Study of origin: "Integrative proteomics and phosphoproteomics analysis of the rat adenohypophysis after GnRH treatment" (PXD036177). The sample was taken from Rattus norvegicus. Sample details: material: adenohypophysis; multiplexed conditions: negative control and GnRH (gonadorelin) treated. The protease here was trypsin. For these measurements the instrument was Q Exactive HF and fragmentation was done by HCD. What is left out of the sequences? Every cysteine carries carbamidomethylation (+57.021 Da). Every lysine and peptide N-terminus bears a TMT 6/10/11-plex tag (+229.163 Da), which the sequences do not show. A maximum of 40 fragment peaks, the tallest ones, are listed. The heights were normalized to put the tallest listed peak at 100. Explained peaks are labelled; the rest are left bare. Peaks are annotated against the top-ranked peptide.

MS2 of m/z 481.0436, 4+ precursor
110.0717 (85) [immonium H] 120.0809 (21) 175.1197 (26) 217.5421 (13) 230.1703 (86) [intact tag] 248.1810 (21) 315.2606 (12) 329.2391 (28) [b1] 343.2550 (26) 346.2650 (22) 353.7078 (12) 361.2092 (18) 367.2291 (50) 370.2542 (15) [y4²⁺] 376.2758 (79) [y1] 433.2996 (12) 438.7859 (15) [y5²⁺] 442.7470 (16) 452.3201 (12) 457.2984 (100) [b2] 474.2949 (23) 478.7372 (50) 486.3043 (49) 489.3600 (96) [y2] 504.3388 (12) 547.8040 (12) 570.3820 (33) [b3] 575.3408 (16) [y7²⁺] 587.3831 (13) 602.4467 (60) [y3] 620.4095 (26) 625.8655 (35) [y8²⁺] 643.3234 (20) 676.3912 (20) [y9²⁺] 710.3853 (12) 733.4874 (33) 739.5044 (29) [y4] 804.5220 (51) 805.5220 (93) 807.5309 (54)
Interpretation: VQLTTCIHHIIK
Confidence: very strong
Theoretical neutral mass: 1920.1385 Da | Precursor mass error: +3.5 ppm | Cleavages seen: 10 of 11 | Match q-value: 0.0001 | Observed mass: 1920.145 Da | Order not shown by the fragments: C6-I7